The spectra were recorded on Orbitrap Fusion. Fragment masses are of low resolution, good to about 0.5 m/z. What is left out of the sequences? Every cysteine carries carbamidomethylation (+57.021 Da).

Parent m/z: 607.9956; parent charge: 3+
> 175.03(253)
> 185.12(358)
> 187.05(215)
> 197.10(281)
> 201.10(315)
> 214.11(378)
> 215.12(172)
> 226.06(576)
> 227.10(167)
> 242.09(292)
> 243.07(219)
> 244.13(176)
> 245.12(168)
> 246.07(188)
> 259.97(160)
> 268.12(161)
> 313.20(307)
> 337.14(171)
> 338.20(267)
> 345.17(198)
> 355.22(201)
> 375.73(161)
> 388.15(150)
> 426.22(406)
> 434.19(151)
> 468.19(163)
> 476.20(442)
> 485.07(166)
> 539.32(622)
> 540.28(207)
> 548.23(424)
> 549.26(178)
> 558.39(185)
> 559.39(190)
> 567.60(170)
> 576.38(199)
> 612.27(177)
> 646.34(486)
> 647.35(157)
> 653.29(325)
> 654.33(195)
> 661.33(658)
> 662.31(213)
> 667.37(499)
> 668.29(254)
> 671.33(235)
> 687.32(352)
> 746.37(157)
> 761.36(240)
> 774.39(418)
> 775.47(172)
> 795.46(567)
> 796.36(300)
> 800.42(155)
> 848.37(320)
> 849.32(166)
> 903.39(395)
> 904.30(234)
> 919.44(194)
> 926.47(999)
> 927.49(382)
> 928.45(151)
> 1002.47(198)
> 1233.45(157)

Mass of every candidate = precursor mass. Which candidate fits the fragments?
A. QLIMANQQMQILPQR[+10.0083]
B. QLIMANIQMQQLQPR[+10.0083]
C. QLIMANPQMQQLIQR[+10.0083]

QLIMANPQMQQLIQR[+10.0083], option C.

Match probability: 0.99
Peak assignments: 185.12: y1, 214.11: a2, 242.09: b2, 313.20: y2, 337.14: b3-H2O, 338.20: b3-NH3, 355.22: b3, 375.73: b7-H2O²⁺, 426.22: y3, 468.19: b4-H2O, 539.32: y4, 576.38: y9²⁺, 653.29: b6-H2O, 667.37: y5, 668.29: y5 iso1, 671.33: b6, 746.37: b13-H2O²⁺, 795.46: y6, 796.36: y6 iso1, 926.47: y7, 927.49: y7 iso1